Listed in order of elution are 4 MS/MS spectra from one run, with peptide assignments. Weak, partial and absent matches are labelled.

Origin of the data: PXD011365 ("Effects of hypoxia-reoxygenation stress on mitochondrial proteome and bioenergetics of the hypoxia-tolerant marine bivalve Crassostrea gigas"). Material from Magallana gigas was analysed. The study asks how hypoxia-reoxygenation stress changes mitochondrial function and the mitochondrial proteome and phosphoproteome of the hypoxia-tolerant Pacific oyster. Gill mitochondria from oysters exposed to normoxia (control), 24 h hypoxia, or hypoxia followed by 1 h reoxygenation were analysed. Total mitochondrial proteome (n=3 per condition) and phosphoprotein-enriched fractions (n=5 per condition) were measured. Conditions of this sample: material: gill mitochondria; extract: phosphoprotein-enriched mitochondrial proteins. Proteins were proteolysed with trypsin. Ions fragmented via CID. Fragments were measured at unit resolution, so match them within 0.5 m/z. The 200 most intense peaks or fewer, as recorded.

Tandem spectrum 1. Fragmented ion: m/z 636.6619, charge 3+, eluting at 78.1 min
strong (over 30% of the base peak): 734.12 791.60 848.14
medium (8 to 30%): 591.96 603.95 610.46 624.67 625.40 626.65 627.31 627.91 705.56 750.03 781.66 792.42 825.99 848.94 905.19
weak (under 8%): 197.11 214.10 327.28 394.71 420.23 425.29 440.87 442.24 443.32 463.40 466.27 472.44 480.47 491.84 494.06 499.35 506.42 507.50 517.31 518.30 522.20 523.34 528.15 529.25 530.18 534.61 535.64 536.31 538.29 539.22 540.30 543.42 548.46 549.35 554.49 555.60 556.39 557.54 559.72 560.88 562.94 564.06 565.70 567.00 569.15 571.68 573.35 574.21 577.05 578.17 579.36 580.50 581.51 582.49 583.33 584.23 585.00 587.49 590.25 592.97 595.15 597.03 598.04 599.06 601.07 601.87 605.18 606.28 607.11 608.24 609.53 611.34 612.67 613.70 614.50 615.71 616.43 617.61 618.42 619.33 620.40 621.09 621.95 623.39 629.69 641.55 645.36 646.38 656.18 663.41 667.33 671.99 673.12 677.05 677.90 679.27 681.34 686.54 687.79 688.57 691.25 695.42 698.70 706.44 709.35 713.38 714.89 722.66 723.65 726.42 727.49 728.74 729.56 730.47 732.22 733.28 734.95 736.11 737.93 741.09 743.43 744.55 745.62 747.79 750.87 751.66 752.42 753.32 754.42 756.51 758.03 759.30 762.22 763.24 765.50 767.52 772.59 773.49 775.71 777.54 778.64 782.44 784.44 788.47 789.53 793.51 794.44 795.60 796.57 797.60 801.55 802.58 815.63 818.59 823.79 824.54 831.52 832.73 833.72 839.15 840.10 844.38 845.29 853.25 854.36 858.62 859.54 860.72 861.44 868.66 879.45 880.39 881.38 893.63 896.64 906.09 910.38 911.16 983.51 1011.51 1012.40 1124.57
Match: VNIN[Deamidated]GGAVSIGHPIGMSGAR, almost certain
Theoretical neutral mass: 1906.9683 Da
Mass error: -2.3 ppm
Bond coverage: 9 of 19
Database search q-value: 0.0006
Fragment annotation:
578.17 y6
788.47 y8
591.96 y12²⁺
705.56 y15²⁺
734.12 y16²⁺
791.60 y17²⁺
848.14 y18²⁺
905.19 y19²⁺
603.95 y19³⁺
214.10 b2
327.28 b3
442.24 b4
627.31 b7
726.42 b8
443.32 b4 13C
727.49 b8 13C
789.53 y8 13C

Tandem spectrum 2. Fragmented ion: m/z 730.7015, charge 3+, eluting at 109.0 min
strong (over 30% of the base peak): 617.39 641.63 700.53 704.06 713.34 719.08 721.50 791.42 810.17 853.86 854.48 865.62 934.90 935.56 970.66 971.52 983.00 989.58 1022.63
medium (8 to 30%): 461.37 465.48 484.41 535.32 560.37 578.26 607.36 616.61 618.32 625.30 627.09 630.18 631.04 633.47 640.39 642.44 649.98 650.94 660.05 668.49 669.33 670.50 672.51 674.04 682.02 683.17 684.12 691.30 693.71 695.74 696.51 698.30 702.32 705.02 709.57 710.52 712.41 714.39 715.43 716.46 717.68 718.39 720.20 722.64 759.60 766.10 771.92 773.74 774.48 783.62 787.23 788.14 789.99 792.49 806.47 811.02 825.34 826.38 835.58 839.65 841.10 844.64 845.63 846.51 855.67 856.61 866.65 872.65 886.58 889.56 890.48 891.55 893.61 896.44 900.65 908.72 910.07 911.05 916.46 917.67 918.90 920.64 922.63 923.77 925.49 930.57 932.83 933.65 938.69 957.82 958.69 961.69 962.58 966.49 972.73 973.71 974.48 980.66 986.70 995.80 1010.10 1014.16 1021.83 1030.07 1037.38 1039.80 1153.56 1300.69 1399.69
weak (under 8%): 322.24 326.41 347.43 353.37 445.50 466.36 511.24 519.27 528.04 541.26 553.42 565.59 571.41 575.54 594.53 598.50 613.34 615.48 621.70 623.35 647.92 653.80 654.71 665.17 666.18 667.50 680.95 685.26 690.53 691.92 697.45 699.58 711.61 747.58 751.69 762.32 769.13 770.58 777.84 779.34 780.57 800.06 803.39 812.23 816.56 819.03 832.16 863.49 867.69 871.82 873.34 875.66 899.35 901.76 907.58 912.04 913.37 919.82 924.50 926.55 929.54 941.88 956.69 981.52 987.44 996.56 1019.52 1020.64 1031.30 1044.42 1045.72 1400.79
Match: VIISAPSADAPMFVC[Propionamide]GVNAEK, more likely than not
Fragment annotation:
461.37 y4
560.37 y5
617.39 y6
791.42 y7
890.48 y8
633.47 y11²⁺
853.86 y16²⁺
889.56 y17²⁺
989.58 y19²⁺
326.41 b3
484.41 b5
668.49 b7
925.49 b10
1153.56 b12
1300.69 b13
650.94 b13²⁺
1399.69 b14
700.53 b14²⁺
865.62 b17²⁺
922.63 b18²⁺
1019.52 y9-H2O
721.50 b8-H2O
1022.63 b11 or b20²⁺
618.32 y6 13C
722.64 b8-H2O 13C
792.49 y7 13C
891.55 y8 13C
926.55 b10 13C
1400.79 b14 13C

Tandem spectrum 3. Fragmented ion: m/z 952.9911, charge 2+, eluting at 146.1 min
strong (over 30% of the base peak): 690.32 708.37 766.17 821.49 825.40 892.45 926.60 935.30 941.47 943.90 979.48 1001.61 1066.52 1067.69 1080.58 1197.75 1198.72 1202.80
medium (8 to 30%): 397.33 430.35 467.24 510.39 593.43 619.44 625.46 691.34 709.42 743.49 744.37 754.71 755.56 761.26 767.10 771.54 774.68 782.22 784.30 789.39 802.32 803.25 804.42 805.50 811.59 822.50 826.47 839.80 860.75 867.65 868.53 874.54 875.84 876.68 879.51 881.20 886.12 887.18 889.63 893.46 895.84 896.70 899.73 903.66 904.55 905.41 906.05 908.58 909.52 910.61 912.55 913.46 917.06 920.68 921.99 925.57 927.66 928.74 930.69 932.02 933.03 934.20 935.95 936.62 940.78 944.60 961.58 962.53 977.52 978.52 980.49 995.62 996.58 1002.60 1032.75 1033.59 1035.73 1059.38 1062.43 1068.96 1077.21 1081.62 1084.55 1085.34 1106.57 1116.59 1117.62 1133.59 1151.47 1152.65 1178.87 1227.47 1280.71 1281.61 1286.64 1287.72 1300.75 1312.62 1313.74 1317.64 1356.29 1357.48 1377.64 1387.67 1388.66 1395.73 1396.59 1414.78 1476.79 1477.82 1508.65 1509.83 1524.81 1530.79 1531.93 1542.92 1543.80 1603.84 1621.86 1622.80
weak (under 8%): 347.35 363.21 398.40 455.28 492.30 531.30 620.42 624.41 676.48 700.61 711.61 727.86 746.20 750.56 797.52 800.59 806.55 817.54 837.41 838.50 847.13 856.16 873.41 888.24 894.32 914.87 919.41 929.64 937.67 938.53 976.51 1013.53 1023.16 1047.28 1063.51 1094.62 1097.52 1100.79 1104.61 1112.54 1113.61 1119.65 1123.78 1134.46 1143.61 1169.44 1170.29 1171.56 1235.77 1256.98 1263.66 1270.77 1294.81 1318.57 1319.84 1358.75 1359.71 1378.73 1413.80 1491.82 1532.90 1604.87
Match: [Carbamidomethyl]-ILLLDEATSALDTESEK, more likely than not
Fragment annotation:
363.21 y3
492.30 y4
593.43 y5
708.37 y6
821.49 y7
892.45 y8
979.48 y9
1080.58 y10
1280.71 y12
1621.86 y15
811.59 y15²⁺
397.33 b3
510.39 b4
625.46 b5
825.40 b7
926.60 b8
1013.53 b9
1084.55 b10
1197.75 b11
1413.80 b13
1542.92 b14
690.32 y6-H2O
1133.59 y11-H2O
1263.66 y12-NH3
1377.64 y13-H2O
1491.82 y14-NH3
1603.84 y15-H2O
908.58 b8-H2O
995.62 b9-H2O
1294.81 b12-H2O
1524.81 b14-H2O
797.52 a7
1395.73 y13 or b13-H2O
943.90 prec-H2O²⁺
709.42 y6 13C
822.50 y7 13C
826.47 b7 13C
893.46 y8 13C
927.66 b8 13C
980.49 y9 13C
996.58 b9-H2O 13C
1081.62 y10 13C
1134.46 y11-H2O 13C
1281.61 y12 13C
1543.80 b14 13C
1622.80 y15 13C

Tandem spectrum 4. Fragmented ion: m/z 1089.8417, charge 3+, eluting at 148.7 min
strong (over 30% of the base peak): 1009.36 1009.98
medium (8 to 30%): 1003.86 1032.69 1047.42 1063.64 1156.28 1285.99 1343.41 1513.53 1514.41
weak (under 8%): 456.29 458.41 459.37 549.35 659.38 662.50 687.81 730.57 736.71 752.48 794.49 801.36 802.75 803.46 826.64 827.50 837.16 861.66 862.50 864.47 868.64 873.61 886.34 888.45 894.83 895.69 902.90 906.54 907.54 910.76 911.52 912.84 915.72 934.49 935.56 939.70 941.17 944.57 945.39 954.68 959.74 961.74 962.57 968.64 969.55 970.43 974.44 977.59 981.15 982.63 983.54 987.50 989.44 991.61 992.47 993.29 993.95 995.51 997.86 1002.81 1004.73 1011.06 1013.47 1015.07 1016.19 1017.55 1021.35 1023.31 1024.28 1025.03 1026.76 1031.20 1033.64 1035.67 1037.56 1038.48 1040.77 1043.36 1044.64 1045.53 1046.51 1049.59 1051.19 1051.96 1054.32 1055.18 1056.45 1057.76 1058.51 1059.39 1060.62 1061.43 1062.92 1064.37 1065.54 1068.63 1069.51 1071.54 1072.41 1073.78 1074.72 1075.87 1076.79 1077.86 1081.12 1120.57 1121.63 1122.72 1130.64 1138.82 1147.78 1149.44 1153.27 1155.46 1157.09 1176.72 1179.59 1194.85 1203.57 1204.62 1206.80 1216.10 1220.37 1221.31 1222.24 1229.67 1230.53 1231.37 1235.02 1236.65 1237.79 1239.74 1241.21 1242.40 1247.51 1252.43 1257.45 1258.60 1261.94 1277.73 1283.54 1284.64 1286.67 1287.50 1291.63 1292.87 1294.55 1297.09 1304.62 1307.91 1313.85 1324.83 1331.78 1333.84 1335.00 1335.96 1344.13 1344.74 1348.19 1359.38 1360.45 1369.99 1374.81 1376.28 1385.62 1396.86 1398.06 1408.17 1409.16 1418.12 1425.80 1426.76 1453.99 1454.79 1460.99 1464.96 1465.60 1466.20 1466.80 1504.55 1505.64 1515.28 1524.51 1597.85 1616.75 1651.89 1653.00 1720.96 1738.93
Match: AGLPNEDMEFVQ[Deamidated]FHPTGIYGAGC[Carbamidomethyl]LITEGSR, highly likely; or AGLPN[Deamidated]EDMEFVQFHPTGIYGAGC[Carbamidomethyl]LITEGSR, less likely
The doubt is over which residue is modified.
Theoretical neutral mass: 3266.5012 Da
Mass error: +0.6 ppm
Bond coverage: 14 of 29
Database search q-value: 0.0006
Fragment annotation for the first candidate:
549.35 y5
992.47 y9
1063.64 y10
1120.57 y11
1283.54 y12
826.64 y16²⁺
968.64 y18²⁺
1032.69 y19²⁺
1156.28 y21²⁺
1285.99 y23²⁺
1343.41 y24²⁺
1408.17 y25²⁺
1513.53 y27²⁺
1009.36 y27³⁺
1047.42 y28³⁺
1203.57 b11
1045.53 y10-H2O
1003.86 y27-H2O³⁺ or y27-NH3³⁺
993.29 y9 13C
1121.63 y11 13C
1204.62 b11 13C
1284.64 y12 13C